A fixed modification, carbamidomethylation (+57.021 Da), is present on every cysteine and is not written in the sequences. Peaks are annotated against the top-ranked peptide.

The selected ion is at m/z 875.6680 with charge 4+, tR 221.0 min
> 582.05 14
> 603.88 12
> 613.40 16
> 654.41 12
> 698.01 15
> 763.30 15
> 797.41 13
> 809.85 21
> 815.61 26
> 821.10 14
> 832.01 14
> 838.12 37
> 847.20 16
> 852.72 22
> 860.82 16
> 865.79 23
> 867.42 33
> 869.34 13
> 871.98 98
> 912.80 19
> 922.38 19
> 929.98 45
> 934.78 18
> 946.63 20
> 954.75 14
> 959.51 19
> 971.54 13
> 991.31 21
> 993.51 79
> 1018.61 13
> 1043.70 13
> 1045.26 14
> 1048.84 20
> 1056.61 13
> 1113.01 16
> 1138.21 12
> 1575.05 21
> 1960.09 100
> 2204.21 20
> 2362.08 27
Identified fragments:
y7 867.42
y10²⁺ 582.05
y14²⁺ 815.61
y16²⁺ 929.98
y17 1960.09
y17³⁺ 654.41
y18²⁺ 1045.26
y19²⁺ 1138.21
y20 2362.08
y23³⁺ 922.38
b11²⁺ 613.40
b15²⁺ 871.98
b18²⁺ 1056.61
y17-H2O²⁺ 971.54
b19²⁺ or y29³⁺ 1113.01
Leading candidate: YGVSITDECISWETTQQLILSAHEHLLNNK 0.90
Mods: only the fixed ones; Chemical formula: C153H239N41O51S; Theoretical neutral mass: 3498.7089 Da; Intensity explained: 48%; Cleavages seen: 11 of 29; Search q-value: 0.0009; From protein: Phospho-2-dehydro-3-deoxyheptonate aldolase (aroF3, A0A975BA40); Species: Desulfonema limicola; Observed mass: 3498.643 Da

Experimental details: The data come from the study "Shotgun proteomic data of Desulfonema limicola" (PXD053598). Sample source (organism): Desulfonema limicola str. Jadebusen. The sample: strain: Jadebusen; material: cells; extract: whole-cell urea/thiourea lysate, tryptic in-solution digest (shotgun). Protease for the digest: trypsin. MS instrument: Bruker Daltonics amaZon series. Fragment m/z values are accurate only to about 0.5.